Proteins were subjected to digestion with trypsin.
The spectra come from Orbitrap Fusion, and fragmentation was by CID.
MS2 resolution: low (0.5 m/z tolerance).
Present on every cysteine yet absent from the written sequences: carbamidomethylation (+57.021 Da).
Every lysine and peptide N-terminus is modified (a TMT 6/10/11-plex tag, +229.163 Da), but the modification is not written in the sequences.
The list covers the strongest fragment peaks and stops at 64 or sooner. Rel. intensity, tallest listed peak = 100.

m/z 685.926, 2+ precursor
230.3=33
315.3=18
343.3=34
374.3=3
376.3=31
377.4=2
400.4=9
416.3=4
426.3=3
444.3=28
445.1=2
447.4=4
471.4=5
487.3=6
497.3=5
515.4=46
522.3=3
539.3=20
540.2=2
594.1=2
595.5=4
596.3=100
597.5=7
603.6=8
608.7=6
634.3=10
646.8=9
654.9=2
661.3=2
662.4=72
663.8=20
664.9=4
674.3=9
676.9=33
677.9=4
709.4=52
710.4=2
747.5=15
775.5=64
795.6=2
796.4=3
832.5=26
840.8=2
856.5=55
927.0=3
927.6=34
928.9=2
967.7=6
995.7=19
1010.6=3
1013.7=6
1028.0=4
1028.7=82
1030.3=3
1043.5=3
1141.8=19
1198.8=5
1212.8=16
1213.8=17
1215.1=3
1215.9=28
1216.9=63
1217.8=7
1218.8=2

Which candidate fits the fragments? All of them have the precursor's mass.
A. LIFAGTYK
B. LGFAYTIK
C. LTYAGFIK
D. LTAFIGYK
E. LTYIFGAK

The peptide is LTAFIGYK (D). Matching b and y ions: 8 for A, 6 for B, 6 for C, 14 for D and 7 for E.

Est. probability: 0.99
Peak labels: y3 = 596.3 | y7 = 1028.7 | b4 = 662.4 | b5 = 775.5 | y5 = 856.5 | y4 = 709.4 | b3 = 515.4 | y6 = 927.6 | b1 = 343.3 | p-H2O^2+ = 676.9 | y1 = 376.3 | b2 = 444.3 | b6 = 832.5 | y2 = 539.3 | b7 = 995.7 | a1 = 315.3 | a5 = 747.5 | y3 isotope = 597.5 | a7 = 967.7 | a3 = 487.3 | b3-H2O = 497.3 | a2 = 416.3 | b2-H2O = 426.3 | y2-NH3 = 522.3 | y7-H2O = 1010.6 | y4 isotope = 710.4 | y2 isotope = 540.2 | y1 isotope = 377.4